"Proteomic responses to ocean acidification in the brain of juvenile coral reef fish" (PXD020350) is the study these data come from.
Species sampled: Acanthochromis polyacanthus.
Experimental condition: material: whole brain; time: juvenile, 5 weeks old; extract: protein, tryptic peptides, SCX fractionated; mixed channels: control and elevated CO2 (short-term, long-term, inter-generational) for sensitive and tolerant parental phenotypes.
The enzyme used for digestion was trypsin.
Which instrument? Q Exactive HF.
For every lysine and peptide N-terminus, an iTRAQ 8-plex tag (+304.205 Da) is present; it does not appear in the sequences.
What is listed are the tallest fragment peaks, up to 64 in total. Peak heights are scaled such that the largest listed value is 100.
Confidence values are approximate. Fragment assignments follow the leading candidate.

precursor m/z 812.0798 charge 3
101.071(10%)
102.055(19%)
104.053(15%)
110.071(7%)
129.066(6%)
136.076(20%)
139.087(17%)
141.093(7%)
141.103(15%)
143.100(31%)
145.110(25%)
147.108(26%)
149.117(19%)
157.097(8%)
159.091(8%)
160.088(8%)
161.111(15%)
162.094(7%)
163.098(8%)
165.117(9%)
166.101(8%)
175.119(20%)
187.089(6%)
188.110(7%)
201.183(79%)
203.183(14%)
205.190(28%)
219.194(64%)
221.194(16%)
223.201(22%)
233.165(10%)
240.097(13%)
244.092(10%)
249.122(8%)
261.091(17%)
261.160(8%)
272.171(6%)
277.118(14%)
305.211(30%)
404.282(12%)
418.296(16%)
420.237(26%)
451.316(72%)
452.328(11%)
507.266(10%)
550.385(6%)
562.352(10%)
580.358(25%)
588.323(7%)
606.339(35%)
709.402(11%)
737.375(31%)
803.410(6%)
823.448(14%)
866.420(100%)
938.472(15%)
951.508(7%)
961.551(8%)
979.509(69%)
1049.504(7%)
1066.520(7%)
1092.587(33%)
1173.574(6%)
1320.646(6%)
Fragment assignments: [(451.32, "y1"), (580.36, "y2"), (709.40, "y3"), (823.45, "y4"), (938.47, "y5"), (1066.52, "y6"), (420.24, "b1"), (507.27, "b2"), (606.34, "b3"), (737.38, "b4"), (866.42, "b5"), (979.51, "b6"), (1092.59, "b7"), (562.35, "y2-H2O"), (1049.50, "y6-NH3"), (588.32, "b3-H2O"), (951.51, "a6"), (233.17, "int LF-CO"), (244.09, "int QD"), (249.12, "int FE-CO"), (261.09, "int ME"), (261.16, "int LF"), (277.12, "int FE"), (101.07, "immonium Q"), (102.06, "immonium E"), (104.05, "immonium M"), (305.21, "intact tag")]
Suggested sequence: DSVMEILFEQDNEEK
Confidence: 99%
Alternative assignments: none
Modified residues: only the fixed ones | Elemental formula: C91[13C]14H168N24[15N]2O37S | Explained intensity: 51% | Bond coverage: 13 of 14 | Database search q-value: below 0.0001 | Order not fixed by the main ion series: F8-E9